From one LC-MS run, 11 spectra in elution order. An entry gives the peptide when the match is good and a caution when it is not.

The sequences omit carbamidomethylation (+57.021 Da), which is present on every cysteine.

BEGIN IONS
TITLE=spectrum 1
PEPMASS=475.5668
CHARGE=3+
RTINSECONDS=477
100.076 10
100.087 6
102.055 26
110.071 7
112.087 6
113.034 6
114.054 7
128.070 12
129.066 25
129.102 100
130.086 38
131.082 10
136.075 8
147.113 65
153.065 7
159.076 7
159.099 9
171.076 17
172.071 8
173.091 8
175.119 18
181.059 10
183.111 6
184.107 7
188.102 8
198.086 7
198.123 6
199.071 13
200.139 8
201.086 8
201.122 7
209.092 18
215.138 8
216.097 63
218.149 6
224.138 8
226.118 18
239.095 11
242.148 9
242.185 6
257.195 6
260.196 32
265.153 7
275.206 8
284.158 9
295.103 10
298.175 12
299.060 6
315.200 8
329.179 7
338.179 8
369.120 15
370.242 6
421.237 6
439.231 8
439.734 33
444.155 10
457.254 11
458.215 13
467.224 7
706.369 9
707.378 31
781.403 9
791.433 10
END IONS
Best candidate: unknown

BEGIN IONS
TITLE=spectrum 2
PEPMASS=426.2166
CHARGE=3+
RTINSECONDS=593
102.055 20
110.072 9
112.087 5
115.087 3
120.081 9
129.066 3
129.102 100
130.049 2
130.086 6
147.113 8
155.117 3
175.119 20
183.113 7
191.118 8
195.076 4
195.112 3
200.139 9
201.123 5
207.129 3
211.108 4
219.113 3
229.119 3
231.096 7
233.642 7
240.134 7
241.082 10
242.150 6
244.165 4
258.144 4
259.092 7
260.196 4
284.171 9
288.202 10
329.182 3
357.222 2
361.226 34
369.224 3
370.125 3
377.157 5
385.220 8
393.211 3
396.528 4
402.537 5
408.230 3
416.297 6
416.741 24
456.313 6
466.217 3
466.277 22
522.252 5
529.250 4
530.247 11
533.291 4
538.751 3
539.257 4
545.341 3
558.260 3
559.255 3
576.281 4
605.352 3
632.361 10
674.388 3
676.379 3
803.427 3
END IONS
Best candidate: unknown

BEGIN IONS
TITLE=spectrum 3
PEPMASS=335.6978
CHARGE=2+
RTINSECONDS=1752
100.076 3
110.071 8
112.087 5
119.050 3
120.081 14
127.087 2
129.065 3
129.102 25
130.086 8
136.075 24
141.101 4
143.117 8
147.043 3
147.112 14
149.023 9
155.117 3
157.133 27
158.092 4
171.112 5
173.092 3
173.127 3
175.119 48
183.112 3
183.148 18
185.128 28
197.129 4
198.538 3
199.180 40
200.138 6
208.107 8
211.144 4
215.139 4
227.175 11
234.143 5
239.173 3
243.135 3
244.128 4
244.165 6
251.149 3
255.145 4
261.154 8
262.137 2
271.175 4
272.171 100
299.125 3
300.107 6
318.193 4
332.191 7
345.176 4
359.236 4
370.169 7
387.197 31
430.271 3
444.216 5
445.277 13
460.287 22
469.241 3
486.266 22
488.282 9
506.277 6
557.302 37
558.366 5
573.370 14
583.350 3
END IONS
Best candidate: LAPGQGK
Conf.: 30%
Close rivals: anything else, probability 70%
Peak identities:
y1-H2O 129.10
y1-NH3 130.09
y1 147.11
a2 157.13
b2 185.13
y3 332.19
y5-NH3 469.24
y5 486.27
y6 557.30

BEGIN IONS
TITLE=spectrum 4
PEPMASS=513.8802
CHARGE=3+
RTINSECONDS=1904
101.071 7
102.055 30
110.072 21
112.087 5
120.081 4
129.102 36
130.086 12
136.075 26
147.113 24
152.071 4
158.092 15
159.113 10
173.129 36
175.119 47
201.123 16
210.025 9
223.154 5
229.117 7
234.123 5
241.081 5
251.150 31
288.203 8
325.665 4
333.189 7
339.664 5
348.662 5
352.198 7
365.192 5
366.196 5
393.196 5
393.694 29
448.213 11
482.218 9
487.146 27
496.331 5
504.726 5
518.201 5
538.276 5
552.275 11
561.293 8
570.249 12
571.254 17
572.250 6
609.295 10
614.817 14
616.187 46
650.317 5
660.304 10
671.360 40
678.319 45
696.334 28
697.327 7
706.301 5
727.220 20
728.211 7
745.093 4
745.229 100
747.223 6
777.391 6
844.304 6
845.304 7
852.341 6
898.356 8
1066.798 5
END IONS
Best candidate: unidentified

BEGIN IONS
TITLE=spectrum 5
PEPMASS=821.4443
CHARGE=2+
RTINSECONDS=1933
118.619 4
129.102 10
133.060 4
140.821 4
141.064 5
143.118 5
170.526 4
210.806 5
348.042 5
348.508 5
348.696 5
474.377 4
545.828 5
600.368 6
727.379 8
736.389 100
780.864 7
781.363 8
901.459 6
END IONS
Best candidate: unassigned

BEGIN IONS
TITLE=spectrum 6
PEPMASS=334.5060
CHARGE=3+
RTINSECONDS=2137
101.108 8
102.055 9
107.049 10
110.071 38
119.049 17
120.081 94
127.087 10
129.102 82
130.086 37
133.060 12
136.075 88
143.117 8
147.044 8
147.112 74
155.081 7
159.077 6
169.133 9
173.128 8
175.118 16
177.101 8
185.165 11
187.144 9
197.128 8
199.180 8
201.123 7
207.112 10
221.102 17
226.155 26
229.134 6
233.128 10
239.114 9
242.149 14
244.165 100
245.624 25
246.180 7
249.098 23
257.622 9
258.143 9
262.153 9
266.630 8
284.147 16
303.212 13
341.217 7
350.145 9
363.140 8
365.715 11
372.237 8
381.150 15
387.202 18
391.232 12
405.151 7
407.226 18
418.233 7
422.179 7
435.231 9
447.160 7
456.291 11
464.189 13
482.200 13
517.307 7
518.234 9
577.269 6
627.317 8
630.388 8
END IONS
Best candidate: unassigned

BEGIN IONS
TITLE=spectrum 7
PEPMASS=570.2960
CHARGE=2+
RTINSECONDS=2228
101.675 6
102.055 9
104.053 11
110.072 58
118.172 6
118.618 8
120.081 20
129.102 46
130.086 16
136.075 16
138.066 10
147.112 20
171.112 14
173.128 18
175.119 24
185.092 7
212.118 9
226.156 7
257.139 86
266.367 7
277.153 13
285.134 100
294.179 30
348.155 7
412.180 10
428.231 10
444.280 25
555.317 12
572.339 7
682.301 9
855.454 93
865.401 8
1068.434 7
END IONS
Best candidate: HFPADQPSIK
Conf.: 85%
Close rivals: anything else, probability 15%
Peak identities:
Imm-H 110.07
Imm-F 120.08
y1-H2O 129.10
y1-NH3 130.09
y1 147.11
internal PS 185.09
a2 257.14
b2 285.13
internal PADQ 412.18
y8++ 428.23
y4 444.28
y5-NH3 555.32
y5 572.34
y8 855.45

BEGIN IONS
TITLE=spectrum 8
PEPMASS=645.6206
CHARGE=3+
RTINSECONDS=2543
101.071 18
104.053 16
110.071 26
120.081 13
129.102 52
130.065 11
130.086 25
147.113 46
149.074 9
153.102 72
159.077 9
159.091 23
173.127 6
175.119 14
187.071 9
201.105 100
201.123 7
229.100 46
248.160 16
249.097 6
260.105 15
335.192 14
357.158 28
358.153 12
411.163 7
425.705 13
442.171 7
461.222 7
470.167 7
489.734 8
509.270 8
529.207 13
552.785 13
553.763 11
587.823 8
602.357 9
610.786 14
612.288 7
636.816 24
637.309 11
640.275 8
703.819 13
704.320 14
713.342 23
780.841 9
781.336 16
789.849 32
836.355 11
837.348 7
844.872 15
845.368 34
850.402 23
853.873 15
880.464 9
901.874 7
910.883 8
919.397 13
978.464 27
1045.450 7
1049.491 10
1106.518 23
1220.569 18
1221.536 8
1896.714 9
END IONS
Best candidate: unidentified

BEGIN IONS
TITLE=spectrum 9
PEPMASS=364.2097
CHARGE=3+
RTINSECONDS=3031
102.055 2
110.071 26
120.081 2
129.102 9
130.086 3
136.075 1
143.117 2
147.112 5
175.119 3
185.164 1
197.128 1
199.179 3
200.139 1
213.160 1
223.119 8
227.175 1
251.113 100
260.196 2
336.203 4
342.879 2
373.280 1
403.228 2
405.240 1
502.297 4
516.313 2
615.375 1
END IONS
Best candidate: AKELEM(ox)LLK
Conf.: 65%
Close rivals: anything else, probability 35%
Peak identities:
Imm-E 102.06
y1-H2O 129.10
y1-NH3 130.09
y1 147.11
b2 200.14
y2 260.20
precursor-CH4SO+++ 342.88
y3 373.28

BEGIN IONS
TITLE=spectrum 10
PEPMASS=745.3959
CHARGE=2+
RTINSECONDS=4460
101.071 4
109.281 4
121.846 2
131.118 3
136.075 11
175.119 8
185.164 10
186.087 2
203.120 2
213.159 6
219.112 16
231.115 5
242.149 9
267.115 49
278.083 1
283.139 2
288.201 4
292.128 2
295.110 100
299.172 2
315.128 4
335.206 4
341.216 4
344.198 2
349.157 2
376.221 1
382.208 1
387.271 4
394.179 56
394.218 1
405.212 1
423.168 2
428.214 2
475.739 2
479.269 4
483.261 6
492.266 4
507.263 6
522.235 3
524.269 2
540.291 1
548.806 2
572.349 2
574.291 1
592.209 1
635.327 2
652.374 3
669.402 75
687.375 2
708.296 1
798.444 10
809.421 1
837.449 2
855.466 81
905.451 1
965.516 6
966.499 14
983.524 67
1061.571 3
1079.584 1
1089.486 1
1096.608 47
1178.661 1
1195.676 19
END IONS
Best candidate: YMVIQGEPGQVLR
Conf.: 99%
Peak identities:
Imm-Q 101.07
Imm-Y 136.08
y1 175.12
internal VI-CO 185.16
internal QG 186.09
internal MV-CO 203.12
internal VI 213.16
internal MV 231.12
internal IQ 242.15
a2 267.12
internal PGQ 283.14
y2 288.20
b2 295.11
internal IQG 299.17
internal QGE 315.13
y6++ 335.21
internal VIQ 341.22
internal MVI 344.20
internal PGQV 382.21
y3 387.27
b3 394.18
internal IQGE 428.21
a4 479.27
y9-H2O++ 483.26
y9++ 492.27
b4 507.26
y10-NH3++ 540.29
y10++ 548.81
y5 572.35
y6-NH3 652.37
y6 669.40
y7 798.44
y8-H2O 837.45
y8 855.47
y9-H2O 965.52
y9-NH3 966.50
y9 983.52
y10-NH3 1079.58
y10 1096.61
y11 1195.68

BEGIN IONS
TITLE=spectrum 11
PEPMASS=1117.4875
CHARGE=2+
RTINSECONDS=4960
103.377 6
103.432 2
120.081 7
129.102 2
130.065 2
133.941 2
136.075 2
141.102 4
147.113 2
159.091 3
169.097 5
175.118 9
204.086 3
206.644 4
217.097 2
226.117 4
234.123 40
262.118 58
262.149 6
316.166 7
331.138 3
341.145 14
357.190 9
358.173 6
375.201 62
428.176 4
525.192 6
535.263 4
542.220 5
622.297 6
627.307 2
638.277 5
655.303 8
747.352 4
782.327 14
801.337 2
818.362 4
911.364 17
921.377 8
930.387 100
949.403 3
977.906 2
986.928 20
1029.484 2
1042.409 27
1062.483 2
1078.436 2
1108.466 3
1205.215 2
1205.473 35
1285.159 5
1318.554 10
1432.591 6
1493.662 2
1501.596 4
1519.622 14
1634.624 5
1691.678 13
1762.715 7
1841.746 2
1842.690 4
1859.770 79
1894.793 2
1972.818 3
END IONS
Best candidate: NFLPAGDSNLYMECSCLSR
Conf.: 99%
Peak identities:
Imm-F 120.08
Imm-Y 136.08
internal PA-CO 141.10
internal PA 169.10
y1 175.12
internal PAG 226.12
a2 234.12
b2 262.12
y2 262.15
internal PAGD 341.15
b3-H2O 357.19
b3-NH3 358.17
b3 375.20
internal PAGDS 428.18
y4 535.26
internal PAGDSN 542.22
y5 622.30
y6 782.33
y7 911.36
y16-H2O++ 921.38
y16++ 930.39
y17++ 986.93
y8 1042.41
y9 1205.47
y10 1318.55
y11 1432.59
y12 1519.62
y14 1691.68
y15 1762.72
b17 1972.82

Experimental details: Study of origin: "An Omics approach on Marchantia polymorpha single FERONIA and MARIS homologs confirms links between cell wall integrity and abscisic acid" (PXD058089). Sample origin: Marchantia polymorpha. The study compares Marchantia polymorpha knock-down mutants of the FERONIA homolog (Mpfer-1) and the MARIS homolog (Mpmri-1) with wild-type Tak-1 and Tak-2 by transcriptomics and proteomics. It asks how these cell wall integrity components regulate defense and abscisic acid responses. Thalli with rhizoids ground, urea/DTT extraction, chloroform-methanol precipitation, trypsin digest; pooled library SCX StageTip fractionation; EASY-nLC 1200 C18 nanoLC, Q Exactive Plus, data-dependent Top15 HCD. Sample details: run type: fraction series; material: thallus with rhizoids; pooled conditions: Tak-1, Tak-2, Mpfer-1, Mpmri-1; extract: strong cation exchange fractionation; fraction: SCX fraction 8. The proteins underwent trypsin digestion. Which instrument and fragmentation? Q Exactive Plus and HCD.